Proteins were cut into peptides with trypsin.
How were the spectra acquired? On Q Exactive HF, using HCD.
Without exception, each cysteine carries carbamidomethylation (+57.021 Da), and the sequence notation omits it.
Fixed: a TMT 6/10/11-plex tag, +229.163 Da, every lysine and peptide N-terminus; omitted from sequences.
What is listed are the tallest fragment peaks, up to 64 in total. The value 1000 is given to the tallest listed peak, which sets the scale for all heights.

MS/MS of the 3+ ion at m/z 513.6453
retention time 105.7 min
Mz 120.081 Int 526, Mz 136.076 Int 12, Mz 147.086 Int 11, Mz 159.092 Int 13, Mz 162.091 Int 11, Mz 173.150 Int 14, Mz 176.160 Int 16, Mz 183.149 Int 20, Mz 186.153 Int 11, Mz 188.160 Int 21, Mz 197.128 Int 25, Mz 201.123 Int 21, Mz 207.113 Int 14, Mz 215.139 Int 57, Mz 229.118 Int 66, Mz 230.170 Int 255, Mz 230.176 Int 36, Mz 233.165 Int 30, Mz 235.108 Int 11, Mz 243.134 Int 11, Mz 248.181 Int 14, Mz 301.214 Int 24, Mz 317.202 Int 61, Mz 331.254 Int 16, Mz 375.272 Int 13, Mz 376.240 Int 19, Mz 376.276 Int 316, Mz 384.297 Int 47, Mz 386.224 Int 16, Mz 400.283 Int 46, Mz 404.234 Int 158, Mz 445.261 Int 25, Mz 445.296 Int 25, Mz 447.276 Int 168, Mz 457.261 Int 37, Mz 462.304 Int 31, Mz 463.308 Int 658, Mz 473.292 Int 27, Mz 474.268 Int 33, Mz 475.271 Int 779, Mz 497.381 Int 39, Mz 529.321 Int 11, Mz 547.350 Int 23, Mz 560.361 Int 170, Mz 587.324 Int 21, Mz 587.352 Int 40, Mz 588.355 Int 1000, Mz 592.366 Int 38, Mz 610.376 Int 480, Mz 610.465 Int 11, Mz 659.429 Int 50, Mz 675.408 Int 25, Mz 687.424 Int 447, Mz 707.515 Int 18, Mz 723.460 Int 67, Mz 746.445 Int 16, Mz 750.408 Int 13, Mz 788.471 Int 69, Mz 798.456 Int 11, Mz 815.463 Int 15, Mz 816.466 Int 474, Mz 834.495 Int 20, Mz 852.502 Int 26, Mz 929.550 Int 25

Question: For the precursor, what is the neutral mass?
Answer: In daltons, 1537.914, from (m/z − 1.00728) × 3.

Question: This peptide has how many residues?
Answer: Its length is 10 residues.

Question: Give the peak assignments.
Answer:
m/z 376.276: y1 +K
m/z 463.308: y2 +S
m/z 610.376: y3 +F
m/z 723.460: y4 +I
m/z 852.502: y5 +E
m/z 317.202: b1 +S
m/z 404.234: b2 +S
m/z 475.271: b3 +A
m/z 588.355: b4 +I
m/z 687.424: b5 +V
m/z 816.466: b6 +E
m/z 929.550: b7 +I
m/z 445.296: y2-H2O
m/z 592.366: y3-H2O
m/z 834.495: y5-H2O
m/z 386.224: b2-H2O
m/z 457.261: b3-H2O
m/z 798.456: b6-H2O
m/z 376.240: a2
m/z 447.276: a3
m/z 560.361: a4
m/z 659.429: a5
m/z 788.471: a6
m/z 201.123: internal-VE-CO
m/z 207.113: internal-FS-CO
m/z 215.139: internal-EI-CO
m/z 229.118: internal-VE
m/z 235.108: internal-FS
m/z 243.134: internal-EI
m/z 120.081: F immonium
m/z 230.170: cleaved tag

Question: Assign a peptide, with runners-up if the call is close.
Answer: SSAIVEIFSK
Certainty: 99%

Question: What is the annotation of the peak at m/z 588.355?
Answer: The peak at m/z 588.355 comes from b4, that is, the first 4 residues (SSAI), charge 1+.